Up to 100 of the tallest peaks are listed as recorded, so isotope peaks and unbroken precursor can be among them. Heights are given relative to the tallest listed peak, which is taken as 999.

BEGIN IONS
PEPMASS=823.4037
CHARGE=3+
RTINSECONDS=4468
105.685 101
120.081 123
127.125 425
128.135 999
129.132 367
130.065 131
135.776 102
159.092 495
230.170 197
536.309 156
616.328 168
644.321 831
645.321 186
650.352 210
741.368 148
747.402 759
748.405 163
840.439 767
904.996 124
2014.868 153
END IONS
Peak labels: 536.309 y2 +C[Carbamidomethyl]K[TMT6plex]; 650.352 y3 +N; 747.402 y4 +P; 644.321 b4; 741.368 b5 +P; 840.439 b6 +V; 616.328 a4; 120.081 immonium F; 159.092 immonium W; 230.170 intact tag; 127.125 reporter; 128.135 reporter; 129.132 reporter; 645.321 b4 isotope; 748.405 y4 isotope
Proposed sequence: [TMT6plex]-DNANPVWSAEFNFPNC[Carbamidomethyl]K[TMT6plex]
P(correct): 0.90
PTMs: a TMT 6/10/11-plex tag on the N-terminus, carbamidomethylation on C16 and a TMT 6/10/11-plex tag on K17; Calculated mass: 2467.1996 Da; Share of listed intensity explained: 91%; Bond coverage: 6 of 16; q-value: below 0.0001; Species: Danio rerio; Neutral mass: 2467.189 Da; Order not shown by the fragments: D1-N4, W7-F13, C16-K17

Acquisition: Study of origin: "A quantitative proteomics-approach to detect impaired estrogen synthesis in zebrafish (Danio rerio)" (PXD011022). The sample material stems from Danio rerio. Conditions of this sample: material: testis; time: 21 days exposure. Enzyme: trypsin. The peptides were measured on Q Exactive.